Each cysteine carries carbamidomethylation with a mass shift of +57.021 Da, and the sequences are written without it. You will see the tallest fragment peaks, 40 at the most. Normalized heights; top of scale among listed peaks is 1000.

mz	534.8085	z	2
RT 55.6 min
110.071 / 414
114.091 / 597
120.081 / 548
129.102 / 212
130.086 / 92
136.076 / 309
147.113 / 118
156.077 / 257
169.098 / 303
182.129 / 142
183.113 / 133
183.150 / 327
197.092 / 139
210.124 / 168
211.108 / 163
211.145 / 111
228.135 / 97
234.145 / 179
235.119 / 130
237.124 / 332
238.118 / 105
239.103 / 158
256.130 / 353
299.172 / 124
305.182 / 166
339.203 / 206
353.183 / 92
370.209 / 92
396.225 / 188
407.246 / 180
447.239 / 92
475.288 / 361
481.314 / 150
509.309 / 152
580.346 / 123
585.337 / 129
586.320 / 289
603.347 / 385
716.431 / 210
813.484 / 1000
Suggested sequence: (ac)-VNPIQGLASK (0.99)
Formula: C47H81N13O15
Mass error: +4.6 ppm
Bond coverage: 7 of 9
From protein: Cytochrome c oxidase subunit 4 isoform 1, mitochondrial (COX4I1, P13073)
Protein's organism: Homo sapiens
Peaks accounted for: 147.113 = y1 | 234.145 = y2 | 305.182 = y3 | 475.288 = y5 | 603.347 = y6 | 716.431 = y7 | 813.484 = y8 | 407.246 = y8++ | 256.130 = b2 | 353.183 = b3 | 129.102 = y1-H2O | 130.086 = y1-NH3 | 585.337 = y6-H2O | 586.320 = y6-NH3 | 238.118 = b2-H2O | 239.103 = b2-NH3 | 114.091 = a1 | 228.135 = a2 | 183.150 = internal PI-CO | 211.145 = internal PI | 299.172 = internal IQG | 339.203 = internal PIQ | 370.209 = internal QGLA | 396.225 = internal PIQG | 509.309 = internal PIQGL | 580.346 = internal PIQGLA

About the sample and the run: The sample was sourced from Homo sapiens. Sample details: clinical group: histologically normal; time: adult; material: heart; extract: SDS-PAGE gel protein fractionation; method: gel fractionation, LTQ Orbitrap Elite; fraction: 20. Enzyme used for proteolysis: trypsin. MS2 fragmentation method: HCD.